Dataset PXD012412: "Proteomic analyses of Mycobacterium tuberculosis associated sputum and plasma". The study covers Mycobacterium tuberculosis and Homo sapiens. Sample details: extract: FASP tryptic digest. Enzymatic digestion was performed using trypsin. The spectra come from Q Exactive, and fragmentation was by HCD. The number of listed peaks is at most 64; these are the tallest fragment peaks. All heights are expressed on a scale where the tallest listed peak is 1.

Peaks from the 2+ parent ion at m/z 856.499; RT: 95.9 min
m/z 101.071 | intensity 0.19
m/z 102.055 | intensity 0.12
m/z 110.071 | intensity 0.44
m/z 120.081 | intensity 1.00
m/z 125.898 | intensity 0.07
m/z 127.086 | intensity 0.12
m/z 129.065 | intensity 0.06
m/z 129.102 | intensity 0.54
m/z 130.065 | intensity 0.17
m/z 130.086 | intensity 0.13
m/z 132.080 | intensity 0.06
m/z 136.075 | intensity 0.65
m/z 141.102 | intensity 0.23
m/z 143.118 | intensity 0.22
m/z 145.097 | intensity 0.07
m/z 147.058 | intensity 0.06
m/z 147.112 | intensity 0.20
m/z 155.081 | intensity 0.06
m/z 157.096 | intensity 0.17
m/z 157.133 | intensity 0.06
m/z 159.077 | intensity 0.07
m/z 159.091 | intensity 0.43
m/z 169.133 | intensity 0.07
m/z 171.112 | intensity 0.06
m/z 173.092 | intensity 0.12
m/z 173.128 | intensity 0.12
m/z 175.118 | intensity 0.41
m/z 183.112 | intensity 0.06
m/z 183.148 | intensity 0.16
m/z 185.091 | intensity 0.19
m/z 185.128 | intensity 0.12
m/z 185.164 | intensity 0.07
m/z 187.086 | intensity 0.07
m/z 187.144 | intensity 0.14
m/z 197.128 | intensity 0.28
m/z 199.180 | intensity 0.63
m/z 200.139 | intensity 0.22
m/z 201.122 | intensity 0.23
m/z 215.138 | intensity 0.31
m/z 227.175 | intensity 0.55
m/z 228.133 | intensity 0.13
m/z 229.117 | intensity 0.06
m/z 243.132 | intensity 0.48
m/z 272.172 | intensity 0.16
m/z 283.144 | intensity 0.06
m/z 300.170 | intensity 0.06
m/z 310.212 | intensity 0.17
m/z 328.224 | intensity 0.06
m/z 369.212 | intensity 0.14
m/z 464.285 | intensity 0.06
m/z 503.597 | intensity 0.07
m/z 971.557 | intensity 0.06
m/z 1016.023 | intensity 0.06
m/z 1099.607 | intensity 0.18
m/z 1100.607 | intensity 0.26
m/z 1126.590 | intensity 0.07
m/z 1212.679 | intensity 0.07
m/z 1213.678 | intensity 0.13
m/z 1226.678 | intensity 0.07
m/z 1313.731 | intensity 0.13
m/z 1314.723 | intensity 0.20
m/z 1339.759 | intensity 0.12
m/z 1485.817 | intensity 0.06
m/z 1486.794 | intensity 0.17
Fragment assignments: y(9) 1099.607 | y(10) 1212.679 | y(11) 1313.731 | y(13) 1485.817 | b(2) 227.175 | b(3) 328.224 | y(2)-H2O 243.132 | b(3)-H2O 310.212 | a(2) 199.180 | imm(E) 102.055 | y(11) M+1 1314.723
Candidate: ILTATIENNRVILEI (medium, 70%); or anything else (very low, 30%)
Neutral mass: 1710.983 Da